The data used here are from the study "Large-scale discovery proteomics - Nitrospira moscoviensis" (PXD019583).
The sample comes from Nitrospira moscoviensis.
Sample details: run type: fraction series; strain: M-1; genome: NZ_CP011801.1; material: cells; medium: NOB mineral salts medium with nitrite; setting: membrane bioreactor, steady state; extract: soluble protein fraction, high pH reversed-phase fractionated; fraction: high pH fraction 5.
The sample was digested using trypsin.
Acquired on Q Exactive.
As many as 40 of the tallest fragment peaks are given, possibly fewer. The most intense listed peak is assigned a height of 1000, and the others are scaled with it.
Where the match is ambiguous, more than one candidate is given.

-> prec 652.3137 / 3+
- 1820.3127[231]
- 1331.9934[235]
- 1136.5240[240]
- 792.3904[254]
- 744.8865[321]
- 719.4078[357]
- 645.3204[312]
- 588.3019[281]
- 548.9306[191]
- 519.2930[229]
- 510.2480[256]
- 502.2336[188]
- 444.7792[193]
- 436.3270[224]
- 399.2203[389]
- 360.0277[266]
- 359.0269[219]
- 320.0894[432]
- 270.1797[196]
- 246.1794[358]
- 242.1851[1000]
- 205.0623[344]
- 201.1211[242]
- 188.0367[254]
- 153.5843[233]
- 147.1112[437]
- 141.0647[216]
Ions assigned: 147.11 is y1 +K; 246.18 is y2 +V; 744.89 is y12++; 205.06 is b2 +GM[Oxidation]; 320.09 is b3 +D; 141.06 is b2-CH4SO
Best hit: GM[Oxidation]DFPSREQFEQQIVK
P(correct): 90%
PTMs: oxidation on M2 | Chemical formula: C85H131N23O28S | Mass error: -3.2 ppm | Explained intensity: 26% | Bond coverage: 5 of 15 | Measured neutral mass: 1953.919 Da | Order not shown by the fragments: G1-M2, P5-I14